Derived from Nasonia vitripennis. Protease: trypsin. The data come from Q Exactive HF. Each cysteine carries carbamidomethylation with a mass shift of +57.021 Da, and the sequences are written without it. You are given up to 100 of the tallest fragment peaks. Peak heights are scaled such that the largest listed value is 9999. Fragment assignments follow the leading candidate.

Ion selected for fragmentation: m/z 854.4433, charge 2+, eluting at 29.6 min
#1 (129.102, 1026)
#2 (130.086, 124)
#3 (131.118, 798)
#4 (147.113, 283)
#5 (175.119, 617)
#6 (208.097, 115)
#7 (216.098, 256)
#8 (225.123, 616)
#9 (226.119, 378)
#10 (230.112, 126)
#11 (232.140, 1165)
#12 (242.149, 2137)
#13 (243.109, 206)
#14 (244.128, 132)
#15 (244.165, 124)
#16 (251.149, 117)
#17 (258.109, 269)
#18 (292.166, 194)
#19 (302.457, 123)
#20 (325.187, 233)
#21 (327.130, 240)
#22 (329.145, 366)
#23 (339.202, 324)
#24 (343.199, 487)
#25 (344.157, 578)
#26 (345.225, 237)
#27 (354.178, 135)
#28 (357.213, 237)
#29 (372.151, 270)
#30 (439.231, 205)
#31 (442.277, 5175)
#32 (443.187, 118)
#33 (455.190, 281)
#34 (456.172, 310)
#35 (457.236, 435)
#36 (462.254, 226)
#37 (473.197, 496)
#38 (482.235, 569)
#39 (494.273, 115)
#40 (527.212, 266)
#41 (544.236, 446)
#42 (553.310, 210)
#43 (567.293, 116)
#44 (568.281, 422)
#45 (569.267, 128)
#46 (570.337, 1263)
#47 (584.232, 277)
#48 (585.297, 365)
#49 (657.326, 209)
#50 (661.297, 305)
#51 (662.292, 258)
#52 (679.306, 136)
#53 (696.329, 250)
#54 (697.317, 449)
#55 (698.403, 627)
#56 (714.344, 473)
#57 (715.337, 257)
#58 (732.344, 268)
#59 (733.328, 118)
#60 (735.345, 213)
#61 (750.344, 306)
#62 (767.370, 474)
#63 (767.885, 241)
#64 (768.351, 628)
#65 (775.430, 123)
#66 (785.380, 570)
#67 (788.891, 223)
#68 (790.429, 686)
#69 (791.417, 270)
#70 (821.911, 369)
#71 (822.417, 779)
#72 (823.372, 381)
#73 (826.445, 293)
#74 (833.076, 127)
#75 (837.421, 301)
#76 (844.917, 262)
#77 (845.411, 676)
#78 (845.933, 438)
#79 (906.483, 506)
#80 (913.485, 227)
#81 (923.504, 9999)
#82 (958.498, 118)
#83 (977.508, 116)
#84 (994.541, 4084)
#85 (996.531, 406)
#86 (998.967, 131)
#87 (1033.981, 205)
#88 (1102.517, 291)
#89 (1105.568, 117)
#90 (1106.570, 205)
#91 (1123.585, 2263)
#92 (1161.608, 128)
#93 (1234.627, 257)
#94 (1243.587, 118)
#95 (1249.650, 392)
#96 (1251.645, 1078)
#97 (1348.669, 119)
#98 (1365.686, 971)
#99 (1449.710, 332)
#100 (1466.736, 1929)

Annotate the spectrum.
175.119 = y(1)+ +R | 232.140 = y(2)+ +G | 345.225 = y(3)+ +L | 442.277 = y(4)+ +P | 570.337 = y(5)+ +Q | 826.445 = y(7)+ +QQ | 923.504 = y(8)+ +P | 462.254 = y(8)++ | 994.541 = y(9)+ +A | 1123.585 = y(10)+ +E | 1251.645 = y(11)+ +Q | 1365.686 = y(12)+ +N | 1466.736 = y(13)+ +T | 242.149 = b(2)+ +LQ | 343.199 = b(3)+ +T | 457.236 = b(4)+ +N | 585.297 = b(5)+ +Q | 714.344 = b(6)+ +E | 785.380 = b(7)+ +A | 553.310 = y(5)-NH3+ | 906.483 = y(8)-NH3+ | 977.508 = y(9)-NH3+ | 1105.568 = y(10)-H2O+ | 1106.570 = y(10)-NH3+ | 1234.627 = y(11)-NH3+ | 1348.669 = y(12)-NH3+ | 1449.710 = y(13)-NH3+ | 788.891 = y(14)-H2O++ | 225.123 = b(2)-NH3+ | 325.187 = b(3)-H2O+ | 439.231 = b(4)-H2O+ | 567.293 = b(5)-H2O+ | 696.329 = b(6)-H2O+ | 697.317 = b(6)-NH3+ | 767.370 = b(7)-H2O+ | 768.351 = b(7)-NH3+ | 845.933 = p-NH3++ | 216.098 = int TN | 226.119 = int PQ | 230.112 = int QT | 243.109 = int NQ | 258.109 = int QE | 329.145 = int QEA | 339.202 = int QPL | 344.157 = int QTN | 354.178 = int PQQ | 372.151 = int NQE | 443.187 = int NQEA | 473.197 = int TNQE | 482.235 = int PQQQ

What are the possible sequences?
LQTNQEAPQQQPLGR (0.99)

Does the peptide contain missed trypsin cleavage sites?
None.

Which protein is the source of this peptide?
LsmAD domain-containing protein (A0A7M7QW75), residues 495 to 509; the same sequence is also encoded elsewhere (other genes: 3).

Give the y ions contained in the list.
y1, y2, y3, y4, y5, y7, y8, y9, y10, y11, y12 and y13.

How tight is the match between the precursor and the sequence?
The calculated m/z comes out at 854.4423, for an error of +1.2 ppm.